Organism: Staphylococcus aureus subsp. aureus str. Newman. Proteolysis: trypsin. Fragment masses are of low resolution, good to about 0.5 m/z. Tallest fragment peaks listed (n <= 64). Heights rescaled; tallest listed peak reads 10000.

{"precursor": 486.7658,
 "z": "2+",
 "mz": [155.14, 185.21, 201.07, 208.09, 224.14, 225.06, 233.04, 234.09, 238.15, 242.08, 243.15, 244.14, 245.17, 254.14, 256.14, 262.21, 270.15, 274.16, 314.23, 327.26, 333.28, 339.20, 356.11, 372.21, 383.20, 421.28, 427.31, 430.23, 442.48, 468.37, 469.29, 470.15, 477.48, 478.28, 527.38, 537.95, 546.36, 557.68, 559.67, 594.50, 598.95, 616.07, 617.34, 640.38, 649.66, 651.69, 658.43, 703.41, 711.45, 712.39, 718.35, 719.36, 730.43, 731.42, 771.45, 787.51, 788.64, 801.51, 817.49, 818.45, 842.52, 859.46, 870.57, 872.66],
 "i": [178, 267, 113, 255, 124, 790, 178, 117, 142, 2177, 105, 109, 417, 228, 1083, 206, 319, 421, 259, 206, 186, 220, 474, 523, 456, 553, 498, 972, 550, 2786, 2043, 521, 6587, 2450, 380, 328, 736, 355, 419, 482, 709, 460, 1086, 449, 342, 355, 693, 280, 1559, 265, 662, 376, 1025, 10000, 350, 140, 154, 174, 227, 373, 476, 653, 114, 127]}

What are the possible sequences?
LQNAYLDK(+8) - 99%

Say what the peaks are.
155.14 is y1+, 270.15 is y2+, 383.20 is y3+, 546.36 is y4+, 617.34 is y5+, 731.42 is y6+, 859.46 is y7+, 430.23 is y7++, 242.08 is b2+, 427.31 is b4+, 703.41 is b6+, 818.45 is b7+, 842.52 is y7-NH3+, 224.14 is b2-H2O+, 225.06 is b2-NH3+, 339.20 is b3-NH3+, 477.48 is precursor-H2O++

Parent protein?
UDP-N-acetylmuramate--L-alanine ligase (murC, A6QHS3), residues 423 to 430.